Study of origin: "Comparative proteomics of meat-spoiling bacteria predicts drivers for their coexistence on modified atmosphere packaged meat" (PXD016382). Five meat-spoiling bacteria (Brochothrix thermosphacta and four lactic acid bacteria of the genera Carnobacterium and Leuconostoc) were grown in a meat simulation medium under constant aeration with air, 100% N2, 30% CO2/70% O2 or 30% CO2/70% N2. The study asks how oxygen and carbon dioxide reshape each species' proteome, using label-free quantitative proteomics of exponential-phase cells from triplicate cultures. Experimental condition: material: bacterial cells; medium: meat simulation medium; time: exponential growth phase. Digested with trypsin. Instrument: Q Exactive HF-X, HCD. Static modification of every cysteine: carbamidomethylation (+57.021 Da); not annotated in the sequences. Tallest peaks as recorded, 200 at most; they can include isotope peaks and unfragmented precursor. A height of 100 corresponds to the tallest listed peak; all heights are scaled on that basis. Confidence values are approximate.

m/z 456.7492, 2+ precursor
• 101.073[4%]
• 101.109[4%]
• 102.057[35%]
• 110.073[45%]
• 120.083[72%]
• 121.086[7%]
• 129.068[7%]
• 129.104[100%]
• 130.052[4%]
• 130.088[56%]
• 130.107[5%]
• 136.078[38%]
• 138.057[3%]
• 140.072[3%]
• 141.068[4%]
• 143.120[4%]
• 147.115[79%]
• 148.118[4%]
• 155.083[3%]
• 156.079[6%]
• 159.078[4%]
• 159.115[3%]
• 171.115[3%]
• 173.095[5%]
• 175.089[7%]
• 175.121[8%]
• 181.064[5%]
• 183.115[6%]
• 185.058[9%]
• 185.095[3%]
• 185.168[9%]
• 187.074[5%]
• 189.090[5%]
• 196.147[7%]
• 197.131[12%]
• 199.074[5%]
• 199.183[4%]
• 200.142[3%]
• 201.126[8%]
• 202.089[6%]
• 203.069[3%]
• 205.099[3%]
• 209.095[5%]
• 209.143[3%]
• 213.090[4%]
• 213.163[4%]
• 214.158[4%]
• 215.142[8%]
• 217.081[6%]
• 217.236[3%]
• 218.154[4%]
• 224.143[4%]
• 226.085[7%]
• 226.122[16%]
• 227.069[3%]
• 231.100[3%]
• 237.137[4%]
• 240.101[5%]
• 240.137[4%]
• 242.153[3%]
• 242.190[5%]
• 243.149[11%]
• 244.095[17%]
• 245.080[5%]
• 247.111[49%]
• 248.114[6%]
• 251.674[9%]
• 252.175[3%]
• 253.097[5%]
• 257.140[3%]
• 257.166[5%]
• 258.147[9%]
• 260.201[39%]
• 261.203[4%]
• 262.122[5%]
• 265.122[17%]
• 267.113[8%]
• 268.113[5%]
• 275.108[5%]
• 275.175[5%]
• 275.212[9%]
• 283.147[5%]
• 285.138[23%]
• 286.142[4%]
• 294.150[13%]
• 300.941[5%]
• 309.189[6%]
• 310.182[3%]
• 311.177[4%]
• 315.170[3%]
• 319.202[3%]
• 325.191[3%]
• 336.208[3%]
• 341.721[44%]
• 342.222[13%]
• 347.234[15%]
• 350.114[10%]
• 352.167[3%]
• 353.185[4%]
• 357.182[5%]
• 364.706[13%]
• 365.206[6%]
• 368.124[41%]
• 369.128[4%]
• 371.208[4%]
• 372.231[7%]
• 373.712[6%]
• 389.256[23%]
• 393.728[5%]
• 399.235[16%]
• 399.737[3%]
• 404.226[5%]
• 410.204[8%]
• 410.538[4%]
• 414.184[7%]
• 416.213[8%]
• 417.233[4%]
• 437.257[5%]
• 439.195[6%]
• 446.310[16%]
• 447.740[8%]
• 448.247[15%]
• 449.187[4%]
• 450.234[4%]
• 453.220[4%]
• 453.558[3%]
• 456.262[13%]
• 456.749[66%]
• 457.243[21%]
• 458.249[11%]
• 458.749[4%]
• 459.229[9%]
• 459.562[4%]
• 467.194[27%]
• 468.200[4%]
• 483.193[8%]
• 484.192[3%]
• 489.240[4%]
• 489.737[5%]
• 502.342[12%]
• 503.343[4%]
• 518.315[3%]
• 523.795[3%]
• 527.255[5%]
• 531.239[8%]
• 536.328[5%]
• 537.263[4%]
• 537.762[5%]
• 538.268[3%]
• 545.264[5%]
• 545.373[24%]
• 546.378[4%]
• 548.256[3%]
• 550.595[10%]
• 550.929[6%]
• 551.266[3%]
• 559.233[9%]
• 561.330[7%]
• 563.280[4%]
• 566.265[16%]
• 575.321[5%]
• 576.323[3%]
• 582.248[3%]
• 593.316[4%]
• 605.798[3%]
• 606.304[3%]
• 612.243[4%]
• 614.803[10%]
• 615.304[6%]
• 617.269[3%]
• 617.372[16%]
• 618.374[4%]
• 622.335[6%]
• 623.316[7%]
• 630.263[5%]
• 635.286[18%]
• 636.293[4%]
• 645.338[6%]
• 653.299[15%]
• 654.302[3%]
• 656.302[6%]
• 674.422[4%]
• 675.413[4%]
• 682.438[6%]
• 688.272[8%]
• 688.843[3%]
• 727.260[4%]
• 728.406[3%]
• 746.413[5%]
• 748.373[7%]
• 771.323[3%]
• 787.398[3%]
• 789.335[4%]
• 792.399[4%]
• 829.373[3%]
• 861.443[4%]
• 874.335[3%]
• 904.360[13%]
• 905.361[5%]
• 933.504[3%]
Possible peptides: {"DDHVVSLK": 0.99}
Modifications: none; Elemental formula: C39H65N11O14; Calculated mass: 911.4712 Da; Intensity explained: 39%; Source protein: P-type Ca(2+) transporter (RAK27_10050, A0AAW9K9P9); Location: 128-135; Species: Carnobacterium maltaromaticum; Order taken from the database: none
What each peak is:
| m/z | ion |
|---|---|
| 129.104 | y1-H2O |
| 147.115 | y1 |
| 456.749 | prec++ |
| 130.088 | y1-NH3 |
| 110.073 | imm(H) |
| 341.721 | y6++ |
| 368.124 | b3 |
| 260.201 | y2 |
| 467.194 | b4 |
| 545.373 | y5 |
| 635.286 | b6-H2O |
| 399.235 | y7++ |
| 566.265 | b5 |
| 653.299 | b6 |
| 347.234 | y3 |
| 342.222 | y6++ isotope |
| 350.114 | b3-H2O |
| 215.142 | y4-NH3++ |
| 447.740 | prec-H2O++ |
| 748.373 | b7-H2O |
| 682.438 | y6 |
| 130.107 | y1-H2O isotope |
| 242.190 | y2-H2O |
| 636.293 | b6-H2O isotope |
| 369.128 | b3 isotope |
| 148.118 | y1 isotope |
| 101.109 | imm(K) |
| 546.378 | y5 isotope |
| 261.203 | y2 isotope |
| 468.200 | b4 isotope |
| 449.187 | b4-H2O |
| 203.069 | a2 |
| 654.302 | b6 isotope |
| 538.268 | a5 |
| 399.737 | y7++ isotope |
| 336.208 | int(HVV) |
| 352.167 | int(DHV) |
| 548.256 | b5-H2O |